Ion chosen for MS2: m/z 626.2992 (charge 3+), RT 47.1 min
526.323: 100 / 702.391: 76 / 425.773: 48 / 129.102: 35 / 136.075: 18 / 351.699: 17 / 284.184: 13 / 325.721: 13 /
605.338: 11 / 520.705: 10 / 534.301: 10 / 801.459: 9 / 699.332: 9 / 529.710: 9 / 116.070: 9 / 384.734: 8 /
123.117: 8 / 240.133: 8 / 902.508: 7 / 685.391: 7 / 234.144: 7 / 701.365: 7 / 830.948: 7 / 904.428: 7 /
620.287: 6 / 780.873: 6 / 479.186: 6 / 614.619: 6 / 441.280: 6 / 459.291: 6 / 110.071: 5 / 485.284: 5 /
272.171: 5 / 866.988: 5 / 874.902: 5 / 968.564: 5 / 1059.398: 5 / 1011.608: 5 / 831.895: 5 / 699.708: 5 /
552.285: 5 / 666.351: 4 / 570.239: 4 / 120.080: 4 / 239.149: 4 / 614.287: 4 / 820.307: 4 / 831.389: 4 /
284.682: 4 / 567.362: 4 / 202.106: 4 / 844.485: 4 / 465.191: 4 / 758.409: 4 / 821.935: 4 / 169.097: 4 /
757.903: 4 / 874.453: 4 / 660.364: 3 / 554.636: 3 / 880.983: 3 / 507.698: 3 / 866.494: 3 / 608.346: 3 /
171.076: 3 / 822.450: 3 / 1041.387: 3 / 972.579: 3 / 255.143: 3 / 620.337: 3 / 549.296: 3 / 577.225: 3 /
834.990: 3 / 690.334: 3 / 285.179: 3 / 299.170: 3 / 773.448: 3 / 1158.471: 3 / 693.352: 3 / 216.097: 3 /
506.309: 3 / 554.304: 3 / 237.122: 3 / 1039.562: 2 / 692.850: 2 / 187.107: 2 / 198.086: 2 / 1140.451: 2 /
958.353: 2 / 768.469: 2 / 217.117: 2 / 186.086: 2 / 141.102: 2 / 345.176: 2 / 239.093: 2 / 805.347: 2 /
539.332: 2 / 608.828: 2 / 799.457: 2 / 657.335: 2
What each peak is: 272.171 = y2 +PR; 534.301 = y4 +YV; 605.338 = y5 +A; 702.391 = y6 +P; 351.699 = y6 2+; 801.459 = y7 +V; 902.508 = y8 +T; 1039.562 = y9 +H; 780.873 = y13 2+; 831.389 = y14 2+ +T; 216.097 = b2 +QS; 255.143 = y2-NH3; 690.334 = y12-H2O 2+; 198.086 = b2-H2O; 577.225 = b5-H2O; 820.307 = b7-H2O; 958.353 = b8-NH3; 479.186 = b8-H2O 2+; 1059.398 = b9-NH3; 529.710 = b9-H2O 2+; 1158.471 = b10-NH3; 620.287 = p-H2O 3+; 110.071 = H immonium; 136.075 = Y immonium; 831.895 = y14 2+ isotope
Proposed sequence: QSTYDQDHTVPAYVPR (confidence 99%)
Explained intensity: 31%; Bonds covered: 9 of 15; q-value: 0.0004; Neutral mass: 1875.876 Da
Likely also present: KYDHNFVKAINAIQKS [z=3] - 234.144 = y2; 660.364 = y6; 773.448 = y7; 844.485 = y8; 904.428 = b7; 972.579 = y9

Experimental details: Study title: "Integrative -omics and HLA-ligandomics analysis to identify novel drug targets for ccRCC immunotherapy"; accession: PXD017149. Sample: Homo sapiens. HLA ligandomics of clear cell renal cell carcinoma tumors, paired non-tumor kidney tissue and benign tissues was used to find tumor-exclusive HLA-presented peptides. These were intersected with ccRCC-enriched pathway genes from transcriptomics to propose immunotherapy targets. Conditions of this sample: material: tumor tissue; clinical group: clear cell renal cell carcinoma; extract: HLA class II peptides (Tü39 and L243 immunoprecipitation). Digestion protocol: none (no protease). Mass spectrometer LTQ Orbitrap, fragmentation HCD.